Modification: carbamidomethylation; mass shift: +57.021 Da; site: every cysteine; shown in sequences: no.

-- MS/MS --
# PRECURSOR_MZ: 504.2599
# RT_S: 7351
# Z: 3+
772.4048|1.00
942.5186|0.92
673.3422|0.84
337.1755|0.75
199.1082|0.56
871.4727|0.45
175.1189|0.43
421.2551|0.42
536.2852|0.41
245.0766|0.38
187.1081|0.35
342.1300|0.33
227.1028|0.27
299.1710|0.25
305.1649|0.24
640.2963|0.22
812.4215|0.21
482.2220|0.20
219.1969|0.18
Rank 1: PEDVQAVVHDVFR (confidence 99%)
Theoretical neutral mass: 1509.7576 Da | Precursor mass error: +0.2 ppm | Intensity explained: 89% | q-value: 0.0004 | Protein match: ATPase, AAA_3 family MoxR-like ATPase (moxR, Q1LEN5) | Location: 284-296 | Organism: Cupriavidus metallidurans | Observed mass: 1509.758 Da | Termini: one end was not made by the enzyme | Order taken from the database: P1-E2, V4-Q5, V11-F12
Labelled peaks: y1 175.1189; a2 199.1082; b2 227.1028; internal ED 245.0766; internal VQA 299.1710; y2-NH3 305.1649; y5²⁺ 337.1755; b3 342.1300; y3 421.2551; y4 536.2852; b6 640.2963; y5 673.3422; y6 772.4048; y7 871.4727; y8 942.5186

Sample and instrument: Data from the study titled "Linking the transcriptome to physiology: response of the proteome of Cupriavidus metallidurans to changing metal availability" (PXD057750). The material is from Cupriavidus metallidurans CH34. Sample conditions: medium: Tris-buffered mineral salt medium with sodium gluconate. Digestion of the proteins employed trypsin. Acquisition details: instrument Orbitrap Exploris 480, fragmentation HCD.